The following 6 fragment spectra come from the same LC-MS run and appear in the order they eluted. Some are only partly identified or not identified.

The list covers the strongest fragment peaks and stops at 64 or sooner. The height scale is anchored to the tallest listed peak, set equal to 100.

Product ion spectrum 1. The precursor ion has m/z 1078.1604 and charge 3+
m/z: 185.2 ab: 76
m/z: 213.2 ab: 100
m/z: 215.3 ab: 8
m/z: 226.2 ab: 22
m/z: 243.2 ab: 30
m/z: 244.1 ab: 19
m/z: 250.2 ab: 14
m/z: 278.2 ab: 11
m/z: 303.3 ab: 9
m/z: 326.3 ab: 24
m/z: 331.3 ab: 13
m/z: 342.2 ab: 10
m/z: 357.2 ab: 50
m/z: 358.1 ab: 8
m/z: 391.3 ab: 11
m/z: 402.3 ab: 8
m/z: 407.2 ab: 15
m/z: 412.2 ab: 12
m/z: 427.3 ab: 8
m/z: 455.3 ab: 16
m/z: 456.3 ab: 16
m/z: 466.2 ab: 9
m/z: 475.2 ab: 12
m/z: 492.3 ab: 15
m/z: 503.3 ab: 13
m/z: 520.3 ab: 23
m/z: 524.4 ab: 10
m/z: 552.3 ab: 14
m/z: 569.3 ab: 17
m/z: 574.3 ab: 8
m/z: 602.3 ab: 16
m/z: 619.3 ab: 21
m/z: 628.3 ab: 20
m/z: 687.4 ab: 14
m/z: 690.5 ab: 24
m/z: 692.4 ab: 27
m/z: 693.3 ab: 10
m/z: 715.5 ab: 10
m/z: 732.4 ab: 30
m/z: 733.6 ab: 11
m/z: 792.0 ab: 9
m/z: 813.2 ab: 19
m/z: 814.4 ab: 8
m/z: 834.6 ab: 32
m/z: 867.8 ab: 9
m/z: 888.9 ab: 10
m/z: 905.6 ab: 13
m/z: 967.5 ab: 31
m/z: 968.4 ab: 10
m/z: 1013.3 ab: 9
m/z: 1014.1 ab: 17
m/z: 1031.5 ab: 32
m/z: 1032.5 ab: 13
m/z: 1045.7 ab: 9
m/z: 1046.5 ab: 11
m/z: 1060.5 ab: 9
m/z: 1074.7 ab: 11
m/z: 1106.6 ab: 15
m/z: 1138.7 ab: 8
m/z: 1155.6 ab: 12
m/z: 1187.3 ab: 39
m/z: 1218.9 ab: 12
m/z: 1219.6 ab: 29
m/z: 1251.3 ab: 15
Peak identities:
  466.2 y4
  692.4 y6
  1031.5 y9
  690.5 y12++
  1045.7 y18++
  1138.7 y20++
  1251.3 y22++
  834.6 y22+++
  888.9 y23+++
  213.2 b2
  326.3 b3
  455.3 b4
  569.3 b5
  732.4 b6
  552.3 b5-NH3
  185.2 a2
  427.3 a4
  693.3 y6 M+1
  733.6 b6 M+1
  1032.5 y9 M+1
Possible peptides:
* LVIENYPQGESEMVTM[Dioxidation]PNHPNKPEM[Oxidation]GSR - 20%
* LVIENYPQGESEM[Dioxidation]VTMPNHPNKPEM[Oxidation]GSR - 15%

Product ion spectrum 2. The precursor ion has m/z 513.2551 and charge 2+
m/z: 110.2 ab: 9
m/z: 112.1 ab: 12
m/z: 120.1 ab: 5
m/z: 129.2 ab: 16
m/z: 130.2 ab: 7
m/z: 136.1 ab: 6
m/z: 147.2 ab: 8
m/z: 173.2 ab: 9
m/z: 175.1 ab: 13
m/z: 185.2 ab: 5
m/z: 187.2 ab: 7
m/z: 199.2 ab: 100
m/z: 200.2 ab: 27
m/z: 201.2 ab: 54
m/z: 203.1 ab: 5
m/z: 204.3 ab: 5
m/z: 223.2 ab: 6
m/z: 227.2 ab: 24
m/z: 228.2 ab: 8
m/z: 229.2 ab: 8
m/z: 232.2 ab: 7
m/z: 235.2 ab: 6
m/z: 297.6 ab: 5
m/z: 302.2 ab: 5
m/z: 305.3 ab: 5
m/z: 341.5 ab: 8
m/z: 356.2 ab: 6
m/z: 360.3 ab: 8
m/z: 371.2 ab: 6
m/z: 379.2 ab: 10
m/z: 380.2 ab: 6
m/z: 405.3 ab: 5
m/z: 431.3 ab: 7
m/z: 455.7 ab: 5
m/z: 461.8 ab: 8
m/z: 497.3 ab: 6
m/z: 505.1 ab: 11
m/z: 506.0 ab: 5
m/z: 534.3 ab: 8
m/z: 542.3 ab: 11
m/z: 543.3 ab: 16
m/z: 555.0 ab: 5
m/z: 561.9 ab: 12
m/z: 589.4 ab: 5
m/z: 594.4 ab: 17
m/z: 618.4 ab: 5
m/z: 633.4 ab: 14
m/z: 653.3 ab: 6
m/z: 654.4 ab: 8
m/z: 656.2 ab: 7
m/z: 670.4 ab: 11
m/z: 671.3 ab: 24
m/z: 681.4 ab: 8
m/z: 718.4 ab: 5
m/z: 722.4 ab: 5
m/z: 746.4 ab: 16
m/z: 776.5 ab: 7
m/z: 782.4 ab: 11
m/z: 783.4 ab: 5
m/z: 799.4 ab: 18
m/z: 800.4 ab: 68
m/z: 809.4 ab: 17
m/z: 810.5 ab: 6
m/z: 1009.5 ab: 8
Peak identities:
  175.1 y1
  232.2 y2
  379.2 y3
  542.3 y4
  670.4 y5
  799.4 y6
  227.2 b2
  356.2 b3
  653.3 y5-NH3
  782.4 y6-NH3
  776.5 b6-H2O
  199.2 a2
  120.1 immonium F
  136.1 immonium Y
  783.4 y6-NH3 M+1
Possible peptides:
* [Delta:H(2)C(2)]-SLEQYFGR - 75%

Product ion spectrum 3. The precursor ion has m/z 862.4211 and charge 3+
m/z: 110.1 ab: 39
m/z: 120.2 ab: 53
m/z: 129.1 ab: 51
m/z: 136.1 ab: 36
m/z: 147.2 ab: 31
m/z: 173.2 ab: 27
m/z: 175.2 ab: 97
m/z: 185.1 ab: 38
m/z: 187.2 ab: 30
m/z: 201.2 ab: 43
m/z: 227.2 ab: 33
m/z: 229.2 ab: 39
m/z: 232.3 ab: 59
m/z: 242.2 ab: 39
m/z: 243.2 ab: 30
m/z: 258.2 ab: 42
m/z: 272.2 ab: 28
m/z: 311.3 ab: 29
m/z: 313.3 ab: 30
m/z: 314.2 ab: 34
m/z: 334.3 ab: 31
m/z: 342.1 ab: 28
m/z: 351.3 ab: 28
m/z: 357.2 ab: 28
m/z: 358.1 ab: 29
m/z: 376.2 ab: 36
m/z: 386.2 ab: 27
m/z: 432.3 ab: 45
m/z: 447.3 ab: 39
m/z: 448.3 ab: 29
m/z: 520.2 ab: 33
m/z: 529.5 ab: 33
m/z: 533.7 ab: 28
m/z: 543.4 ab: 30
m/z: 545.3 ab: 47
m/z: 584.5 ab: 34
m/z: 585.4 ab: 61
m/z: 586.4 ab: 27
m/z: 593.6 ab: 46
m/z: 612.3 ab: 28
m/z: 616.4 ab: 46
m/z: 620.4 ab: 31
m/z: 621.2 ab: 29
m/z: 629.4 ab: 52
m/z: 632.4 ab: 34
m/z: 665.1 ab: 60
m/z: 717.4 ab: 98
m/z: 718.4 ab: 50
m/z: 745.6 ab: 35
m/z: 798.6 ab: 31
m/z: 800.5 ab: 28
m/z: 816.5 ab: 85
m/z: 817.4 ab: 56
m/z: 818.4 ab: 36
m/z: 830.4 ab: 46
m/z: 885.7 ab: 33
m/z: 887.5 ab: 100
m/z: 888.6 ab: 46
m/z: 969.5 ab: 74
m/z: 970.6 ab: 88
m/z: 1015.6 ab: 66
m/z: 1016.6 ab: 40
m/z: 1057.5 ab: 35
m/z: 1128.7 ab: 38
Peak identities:
  175.2 y1
  232.3 y2
  432.3 y4
  545.3 y5
  616.4 y6
  717.4 y7
  816.5 y8
  887.5 y9
  1015.6 y10
  1128.7 y11
  543.4 b4
  272.2 b4++
  800.5 b6
  1057.5 b8
  529.5 b8++
  885.7 b15++
  258.2 a2
  386.2 a3
  629.4 y12++ or b10++
  665.1 y13++ or b11++
  718.4 y7 M+1
  817.4 y8 M+1
  888.6 y9 M+1
  1016.6 y10 M+1
Possible peptides:
* ERQEQ[Deamidated]QEQEAAELQAVTAIAEGR - 40%
* ERQEQQ[Deamidated]EQEAAELQAVTAIAEGR - 35%
* ERQEQQEQ[Deamidated]EAAELQAVTAIAEGR - 10%
* ERQ[Deamidated]EQQEQEAAELQAVTAIAEGR - 5%

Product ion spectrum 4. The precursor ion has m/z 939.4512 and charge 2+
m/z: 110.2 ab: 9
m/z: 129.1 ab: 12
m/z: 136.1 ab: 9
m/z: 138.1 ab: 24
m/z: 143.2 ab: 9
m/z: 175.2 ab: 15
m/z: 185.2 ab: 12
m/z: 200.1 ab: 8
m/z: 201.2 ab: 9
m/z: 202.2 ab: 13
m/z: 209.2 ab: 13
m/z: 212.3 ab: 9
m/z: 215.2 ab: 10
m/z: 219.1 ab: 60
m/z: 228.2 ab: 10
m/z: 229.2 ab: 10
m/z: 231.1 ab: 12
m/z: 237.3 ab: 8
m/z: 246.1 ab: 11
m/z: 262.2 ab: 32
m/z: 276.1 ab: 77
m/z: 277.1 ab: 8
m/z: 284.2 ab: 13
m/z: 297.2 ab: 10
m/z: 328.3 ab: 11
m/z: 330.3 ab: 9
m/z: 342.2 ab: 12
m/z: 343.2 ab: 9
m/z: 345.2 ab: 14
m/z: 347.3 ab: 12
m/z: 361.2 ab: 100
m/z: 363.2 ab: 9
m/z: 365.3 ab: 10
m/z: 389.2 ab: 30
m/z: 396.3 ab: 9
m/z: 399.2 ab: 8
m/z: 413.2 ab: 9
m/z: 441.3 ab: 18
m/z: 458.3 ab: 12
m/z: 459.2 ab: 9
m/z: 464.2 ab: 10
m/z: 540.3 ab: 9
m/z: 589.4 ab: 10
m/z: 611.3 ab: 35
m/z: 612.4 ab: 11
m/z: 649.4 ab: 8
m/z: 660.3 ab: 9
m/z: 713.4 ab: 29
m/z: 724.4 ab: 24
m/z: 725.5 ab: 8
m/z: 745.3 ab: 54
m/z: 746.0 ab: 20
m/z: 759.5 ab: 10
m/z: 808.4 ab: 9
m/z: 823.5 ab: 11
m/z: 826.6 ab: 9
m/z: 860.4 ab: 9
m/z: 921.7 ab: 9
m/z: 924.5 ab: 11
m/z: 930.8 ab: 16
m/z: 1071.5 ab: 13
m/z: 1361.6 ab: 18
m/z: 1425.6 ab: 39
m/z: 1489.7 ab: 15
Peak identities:
  175.2 y1
  246.1 y2
  1489.7 y13
  745.3 y13++
  219.1 b2
  276.1 b3
  389.2 b4
  660.3 b7
  1071.5 b10
  228.2 y2-H2O
  229.2 y2-NH3
  201.2 b2-H2O
  361.2 a4
  458.3 a5
Possible peptides:
* AM[Oxidation]GIPSSM[Dioxidation]FTVIFAMAR - 75%
* AMGIPSSM[Dioxidation]FTVIFAM[Oxidation]AR - 5%
* AM[Oxidation]GIPSSMFTVIFAM[Dioxidation]AR - 5%

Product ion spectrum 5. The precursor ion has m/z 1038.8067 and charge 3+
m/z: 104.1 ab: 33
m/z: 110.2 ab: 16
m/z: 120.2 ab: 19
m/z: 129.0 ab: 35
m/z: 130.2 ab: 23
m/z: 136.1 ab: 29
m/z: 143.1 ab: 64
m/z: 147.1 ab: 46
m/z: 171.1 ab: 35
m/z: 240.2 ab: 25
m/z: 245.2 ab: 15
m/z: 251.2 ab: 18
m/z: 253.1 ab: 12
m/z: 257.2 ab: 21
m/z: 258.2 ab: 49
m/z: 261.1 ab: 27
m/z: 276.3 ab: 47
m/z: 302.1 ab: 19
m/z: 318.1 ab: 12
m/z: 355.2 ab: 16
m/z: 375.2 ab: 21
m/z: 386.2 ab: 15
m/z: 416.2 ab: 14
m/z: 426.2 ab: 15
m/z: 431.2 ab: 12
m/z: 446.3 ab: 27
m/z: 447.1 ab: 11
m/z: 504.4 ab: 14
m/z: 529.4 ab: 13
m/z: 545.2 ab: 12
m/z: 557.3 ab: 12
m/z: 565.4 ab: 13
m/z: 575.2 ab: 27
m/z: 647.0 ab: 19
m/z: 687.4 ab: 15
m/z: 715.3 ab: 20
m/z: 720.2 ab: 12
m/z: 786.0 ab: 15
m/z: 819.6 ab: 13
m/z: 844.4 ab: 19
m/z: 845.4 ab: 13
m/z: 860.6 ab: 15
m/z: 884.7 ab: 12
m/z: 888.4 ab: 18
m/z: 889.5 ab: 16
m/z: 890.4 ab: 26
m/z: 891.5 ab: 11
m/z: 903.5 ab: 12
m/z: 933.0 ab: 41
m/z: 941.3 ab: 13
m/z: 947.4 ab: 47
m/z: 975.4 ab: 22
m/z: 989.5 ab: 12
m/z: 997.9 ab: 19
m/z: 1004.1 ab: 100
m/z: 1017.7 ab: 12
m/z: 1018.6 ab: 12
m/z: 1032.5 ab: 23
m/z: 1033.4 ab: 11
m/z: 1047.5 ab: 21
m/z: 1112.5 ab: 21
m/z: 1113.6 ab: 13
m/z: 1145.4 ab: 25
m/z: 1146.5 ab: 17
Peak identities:
  147.1 y1
  276.3 y2
  375.2 y3
  446.3 y4
  575.2 y5
  890.4 y8
  947.4 y9
  171.1 b2
  302.1 b3
  431.2 b4
  1032.5 b9
  1145.4 b10
  786.0 b14++
  129.0 y1-H2O
  143.1 a2
  104.1 immonium M
  110.2 immonium H
  120.2 immonium F
  136.1 immonium Y
  447.1 y4 M+1
  891.5 y8 M+1
  1033.4 b9 M+1
  1146.5 b10 M+1
Possible peptides:
* GIMEGEYDHLPEQAFYM[Carbamidomethyl]VGSIDEAVEK - 40%
* GIMEGEYDHLPEQAFYMVGSID[Carbamidomethyl]EAVEK - 25%

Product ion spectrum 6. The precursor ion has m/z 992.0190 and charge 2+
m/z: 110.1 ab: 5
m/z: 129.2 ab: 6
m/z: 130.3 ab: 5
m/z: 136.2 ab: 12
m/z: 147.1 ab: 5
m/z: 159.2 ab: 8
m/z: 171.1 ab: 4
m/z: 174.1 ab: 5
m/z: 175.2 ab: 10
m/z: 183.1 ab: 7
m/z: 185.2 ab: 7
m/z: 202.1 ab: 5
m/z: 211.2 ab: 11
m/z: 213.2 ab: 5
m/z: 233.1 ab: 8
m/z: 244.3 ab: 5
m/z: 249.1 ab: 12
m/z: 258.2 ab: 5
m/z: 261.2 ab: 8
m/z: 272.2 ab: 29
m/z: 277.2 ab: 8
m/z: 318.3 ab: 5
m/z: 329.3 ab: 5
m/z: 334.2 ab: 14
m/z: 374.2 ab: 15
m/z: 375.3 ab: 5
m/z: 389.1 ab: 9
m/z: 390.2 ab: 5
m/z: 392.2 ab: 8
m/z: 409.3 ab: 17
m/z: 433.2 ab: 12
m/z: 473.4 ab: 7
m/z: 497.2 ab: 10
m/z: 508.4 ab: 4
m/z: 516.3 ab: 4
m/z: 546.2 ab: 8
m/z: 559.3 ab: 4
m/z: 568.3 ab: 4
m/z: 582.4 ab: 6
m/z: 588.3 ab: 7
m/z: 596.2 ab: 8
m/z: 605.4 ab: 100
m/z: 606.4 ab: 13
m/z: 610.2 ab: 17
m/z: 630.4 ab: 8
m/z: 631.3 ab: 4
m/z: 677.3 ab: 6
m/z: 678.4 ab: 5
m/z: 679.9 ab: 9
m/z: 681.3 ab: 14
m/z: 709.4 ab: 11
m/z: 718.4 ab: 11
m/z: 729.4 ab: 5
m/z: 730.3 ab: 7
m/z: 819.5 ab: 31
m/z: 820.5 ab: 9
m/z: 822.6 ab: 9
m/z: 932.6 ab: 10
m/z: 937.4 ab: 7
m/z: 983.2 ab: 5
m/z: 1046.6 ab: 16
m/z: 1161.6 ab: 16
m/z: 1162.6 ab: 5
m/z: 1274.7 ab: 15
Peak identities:
  175.2 y1
  272.2 y2
  409.3 y3
  508.4 y4
  605.4 y5
  718.4 y6
  819.5 y7
  932.6 y8
  1046.6 y9
  1161.6 y10
  1274.7 y11
  277.2 b2
  392.2 b3
  610.2 b4
  709.4 b5
  937.4 b7
  588.3 y5-NH3
  374.2 b3-H2O
  249.1 a2
  582.4 a4
  681.3 a5
  983.2 parent-H2O++
  110.1 immonium H
  136.2 immonium Y
  375.3 b3-H2O M+1
  606.4 y5 M+1
  820.5 y7 M+1
  1162.6 y10 M+1
Possible peptides:
* LYDW[Dioxidation]VLDNITIPVHPR - 90%
Modified residues: dioxidation on W4
Backbone bonds with an ion: 14 of 15
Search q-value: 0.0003

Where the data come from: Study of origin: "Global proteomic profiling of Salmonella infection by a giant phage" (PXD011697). The digestion used trypsin. Acquired on Orbitrap Fusion Lumos. Fragments were measured at unit resolution, so match them within 0.5 m/z.